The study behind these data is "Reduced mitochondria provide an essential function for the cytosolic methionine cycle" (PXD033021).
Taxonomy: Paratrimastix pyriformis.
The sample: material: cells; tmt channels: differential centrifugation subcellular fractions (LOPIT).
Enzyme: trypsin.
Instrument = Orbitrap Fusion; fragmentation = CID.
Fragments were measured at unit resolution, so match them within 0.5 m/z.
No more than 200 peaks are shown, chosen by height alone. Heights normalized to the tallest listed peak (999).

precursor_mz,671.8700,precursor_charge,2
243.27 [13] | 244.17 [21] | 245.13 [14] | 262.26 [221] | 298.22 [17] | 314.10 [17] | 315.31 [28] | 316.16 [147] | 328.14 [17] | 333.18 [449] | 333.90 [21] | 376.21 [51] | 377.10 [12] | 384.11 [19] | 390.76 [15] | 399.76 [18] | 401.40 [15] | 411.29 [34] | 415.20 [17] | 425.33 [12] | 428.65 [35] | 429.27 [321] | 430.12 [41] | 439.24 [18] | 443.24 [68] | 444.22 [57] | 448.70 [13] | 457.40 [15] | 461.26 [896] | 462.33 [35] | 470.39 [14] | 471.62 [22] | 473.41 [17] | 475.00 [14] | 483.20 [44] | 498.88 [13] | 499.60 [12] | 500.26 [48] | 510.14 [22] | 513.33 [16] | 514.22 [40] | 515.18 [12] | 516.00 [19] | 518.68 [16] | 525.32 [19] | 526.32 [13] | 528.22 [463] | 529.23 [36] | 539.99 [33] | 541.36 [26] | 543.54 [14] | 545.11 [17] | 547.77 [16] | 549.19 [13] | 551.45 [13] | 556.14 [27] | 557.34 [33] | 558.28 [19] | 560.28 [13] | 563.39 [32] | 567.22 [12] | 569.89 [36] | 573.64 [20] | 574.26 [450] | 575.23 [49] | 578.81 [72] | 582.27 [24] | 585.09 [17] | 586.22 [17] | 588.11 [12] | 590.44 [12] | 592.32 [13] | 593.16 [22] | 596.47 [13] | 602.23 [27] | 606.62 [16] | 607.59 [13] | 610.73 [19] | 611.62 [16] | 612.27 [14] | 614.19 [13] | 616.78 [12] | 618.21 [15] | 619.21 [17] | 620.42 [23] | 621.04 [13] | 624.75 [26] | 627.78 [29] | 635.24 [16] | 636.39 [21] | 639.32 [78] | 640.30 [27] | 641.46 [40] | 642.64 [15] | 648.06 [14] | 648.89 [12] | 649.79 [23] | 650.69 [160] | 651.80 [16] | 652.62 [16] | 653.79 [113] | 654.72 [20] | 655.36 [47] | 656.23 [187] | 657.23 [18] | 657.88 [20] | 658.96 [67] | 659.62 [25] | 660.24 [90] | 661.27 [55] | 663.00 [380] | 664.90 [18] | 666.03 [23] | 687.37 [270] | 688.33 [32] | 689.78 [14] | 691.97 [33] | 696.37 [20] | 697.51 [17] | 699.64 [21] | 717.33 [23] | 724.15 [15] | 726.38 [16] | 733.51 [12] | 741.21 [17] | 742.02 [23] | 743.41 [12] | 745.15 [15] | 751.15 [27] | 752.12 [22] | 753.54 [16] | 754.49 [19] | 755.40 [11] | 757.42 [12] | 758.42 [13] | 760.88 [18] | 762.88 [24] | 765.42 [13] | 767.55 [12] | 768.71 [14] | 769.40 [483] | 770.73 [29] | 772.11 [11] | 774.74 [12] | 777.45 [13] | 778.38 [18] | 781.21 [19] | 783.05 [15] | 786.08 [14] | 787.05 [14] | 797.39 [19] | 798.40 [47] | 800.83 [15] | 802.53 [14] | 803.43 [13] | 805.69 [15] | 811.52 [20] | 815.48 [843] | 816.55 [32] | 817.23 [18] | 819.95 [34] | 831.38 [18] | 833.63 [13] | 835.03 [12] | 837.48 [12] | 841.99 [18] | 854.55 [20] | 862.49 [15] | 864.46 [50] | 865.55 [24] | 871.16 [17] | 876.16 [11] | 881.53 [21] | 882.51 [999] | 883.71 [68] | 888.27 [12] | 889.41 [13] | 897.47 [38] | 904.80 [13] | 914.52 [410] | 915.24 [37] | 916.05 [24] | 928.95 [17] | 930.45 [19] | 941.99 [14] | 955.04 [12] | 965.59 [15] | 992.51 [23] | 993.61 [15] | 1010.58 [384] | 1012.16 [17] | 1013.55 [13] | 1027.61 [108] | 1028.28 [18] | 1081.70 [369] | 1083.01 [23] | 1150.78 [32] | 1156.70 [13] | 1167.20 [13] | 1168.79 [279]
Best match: DAELVQLLQASR (secure, 99%)
PTMs: none | Backbone bonds with an ion: 9 of 11 | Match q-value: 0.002 | Source protein: NAD(P) transhydrogenase, mitochondrial (PAPYR_8461, B0F474) | Protein positions: 639-650 | Precursor neutral mass: 1341.725 Da | Order not shown by the fragments: D1-E3
Peaks accounted for:
262.26  y2
333.18  y3
461.26  y4
574.26  y5
687.37  y6
815.48  y7
914.52  y8
1027.61  y9
316.16  b3
429.27  b4
528.22  b5
656.23  b6
769.40  b7
882.51  b8
1010.58  b9
1081.70  b10
1168.79  b11
244.17  y2-H2O
443.24  y4-H2O
557.34  y5-NH3
798.40  y7-NH3
411.29  b4-H2O
639.32  b6-NH3
864.46  b8-H2O
992.51  b9-H2O
500.26  a5
663.00  precursor-H2O 2+
430.12  b4 13C
462.33  y4 13C
529.23  b5 13C
575.23  y5 13C
640.30  b6-NH3 13C
657.23  b6 13C
688.33  y6 13C
816.55  y7 13C
993.61  b9-H2O 13C